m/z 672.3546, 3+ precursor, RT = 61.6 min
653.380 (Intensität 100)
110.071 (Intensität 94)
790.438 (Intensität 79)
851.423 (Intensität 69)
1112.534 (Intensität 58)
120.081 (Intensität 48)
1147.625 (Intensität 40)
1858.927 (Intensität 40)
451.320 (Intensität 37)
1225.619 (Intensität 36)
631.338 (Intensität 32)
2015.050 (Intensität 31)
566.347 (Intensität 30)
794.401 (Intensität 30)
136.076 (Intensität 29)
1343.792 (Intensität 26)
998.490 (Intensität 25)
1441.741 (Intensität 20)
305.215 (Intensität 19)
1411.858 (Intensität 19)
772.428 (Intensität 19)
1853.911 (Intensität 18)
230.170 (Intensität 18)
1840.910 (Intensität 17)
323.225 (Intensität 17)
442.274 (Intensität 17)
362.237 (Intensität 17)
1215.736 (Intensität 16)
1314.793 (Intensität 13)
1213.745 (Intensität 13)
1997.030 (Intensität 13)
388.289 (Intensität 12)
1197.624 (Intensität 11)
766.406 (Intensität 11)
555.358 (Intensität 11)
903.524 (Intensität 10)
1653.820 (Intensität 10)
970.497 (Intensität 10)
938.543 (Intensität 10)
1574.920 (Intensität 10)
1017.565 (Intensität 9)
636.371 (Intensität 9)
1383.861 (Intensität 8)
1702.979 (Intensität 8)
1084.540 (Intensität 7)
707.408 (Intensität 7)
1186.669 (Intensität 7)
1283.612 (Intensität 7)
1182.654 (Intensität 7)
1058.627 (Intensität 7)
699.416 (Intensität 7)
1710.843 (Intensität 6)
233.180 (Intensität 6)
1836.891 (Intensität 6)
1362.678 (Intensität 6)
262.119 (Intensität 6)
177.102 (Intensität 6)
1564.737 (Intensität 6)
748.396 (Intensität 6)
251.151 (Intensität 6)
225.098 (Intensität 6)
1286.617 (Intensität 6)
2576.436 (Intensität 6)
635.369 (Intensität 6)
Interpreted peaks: 451.320 = y1; 566.347 = y2; 653.380 = y3; 790.438 = y4; 903.524 = y5; 1017.565 = y6; 1441.741 = y10; 1653.820 = y12; 362.237 = b1; 631.338 = b4; 794.401 = b5; 851.423 = b6; 998.490 = b7; 1112.534 = b8; 1225.619 = b9; 1362.678 = b10; 1564.737 = b12; 635.369 = y3-H2O; 772.428 = y4-H2O; 766.406 = a5; 970.497 = a7; 1084.540 = a8; 1197.624 = a9; 2015.050 = precursor; 225.098 = internal HS; 251.151 = internal LH; 262.119 = internal FN; 110.071 = immonium H; 120.081 = immonium F; 136.076 = immonium Y; 305.215 = cleaved tag
Putative peptide: [TMTpro]-GPN[Deamidated]GYGFNLHSDK[TMTpro], 95%
PTMs: a TMTpro tag on the N-terminus, deamidation on N3 and a TMTpro tag on K13
Precursor mass error: +0.7 ppm
Share of listed intensity explained: 68%
Bond coverage: 11 of 12
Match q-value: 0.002
From protein: Na(+)/H(+) exchange regulatory cofactor NHE-RF1 (Nherf1, Q9JJ19)
Residues: 157-169
Organism: Rattus norvegicus
Observed mass: 2014.042 Da
Order taken from the database: P2-N3

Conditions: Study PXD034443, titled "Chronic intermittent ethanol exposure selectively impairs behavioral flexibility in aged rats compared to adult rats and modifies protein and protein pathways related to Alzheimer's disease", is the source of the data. Sampled organism(s): Rattus norvegicus. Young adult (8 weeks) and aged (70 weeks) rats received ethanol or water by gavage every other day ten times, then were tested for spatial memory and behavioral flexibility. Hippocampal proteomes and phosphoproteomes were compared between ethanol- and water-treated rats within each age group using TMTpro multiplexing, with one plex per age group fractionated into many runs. Experimental condition: material: hippocampus; time: young adult (8 weeks old at start); tmt mix: ethanol gavage and water gavage rats; fraction: 2. The peptides result from digestion with trypsin. The mass spectrometer used for acquisition was Q Exactive HF.